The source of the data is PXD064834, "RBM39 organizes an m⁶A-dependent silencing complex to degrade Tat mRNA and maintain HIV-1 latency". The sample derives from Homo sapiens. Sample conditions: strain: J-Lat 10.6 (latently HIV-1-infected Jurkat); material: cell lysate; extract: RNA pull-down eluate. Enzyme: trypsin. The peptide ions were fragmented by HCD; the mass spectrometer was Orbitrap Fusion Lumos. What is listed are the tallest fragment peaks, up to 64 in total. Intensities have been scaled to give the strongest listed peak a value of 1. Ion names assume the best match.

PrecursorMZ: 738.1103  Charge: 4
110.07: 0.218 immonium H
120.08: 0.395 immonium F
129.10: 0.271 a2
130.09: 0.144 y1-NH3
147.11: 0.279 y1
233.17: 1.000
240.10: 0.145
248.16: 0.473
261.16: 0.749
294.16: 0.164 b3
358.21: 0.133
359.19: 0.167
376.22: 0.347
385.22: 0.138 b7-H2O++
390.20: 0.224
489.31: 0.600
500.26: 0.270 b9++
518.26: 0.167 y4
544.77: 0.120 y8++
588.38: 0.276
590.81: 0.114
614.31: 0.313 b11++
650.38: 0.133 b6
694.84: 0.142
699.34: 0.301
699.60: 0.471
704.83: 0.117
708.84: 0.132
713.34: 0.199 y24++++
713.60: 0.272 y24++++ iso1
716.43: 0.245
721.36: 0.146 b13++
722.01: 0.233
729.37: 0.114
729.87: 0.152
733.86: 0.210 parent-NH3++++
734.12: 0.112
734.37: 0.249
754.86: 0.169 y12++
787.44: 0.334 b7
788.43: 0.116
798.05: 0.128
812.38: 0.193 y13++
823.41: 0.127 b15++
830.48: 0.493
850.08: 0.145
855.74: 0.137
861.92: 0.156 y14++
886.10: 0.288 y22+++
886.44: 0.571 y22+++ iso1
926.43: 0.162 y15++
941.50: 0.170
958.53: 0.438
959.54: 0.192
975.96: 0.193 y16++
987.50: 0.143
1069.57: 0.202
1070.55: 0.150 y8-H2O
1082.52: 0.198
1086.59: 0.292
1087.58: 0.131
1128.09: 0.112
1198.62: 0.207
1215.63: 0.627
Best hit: VGHSIRHPDVEVDGFSELRWDDQQK
Confidence: firm
Formula: C128H193N39O42
Monoisotopic mass: 2948.4165 Da
Precursor mass error: -1.5 ppm
Explained intensity: 36%
Bonds covered: 13 of 24
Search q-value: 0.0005
Taxon: Homo sapiens
Measured neutral mass: 2948.412 Da
Order not shown by the fragments: G2-H3, S4-R6, P8-D9, G14-F15, S16-E17, L18-D21, D22-Q24
Apparently also in the isolation window: FLEQQNQVLQTK (2+), giving y2 248.16, b2 261.16, y3 376.22, b3 390.20, y4 489.31, y6 716.43, y7 830.48, y9 1086.59, y10 1215.63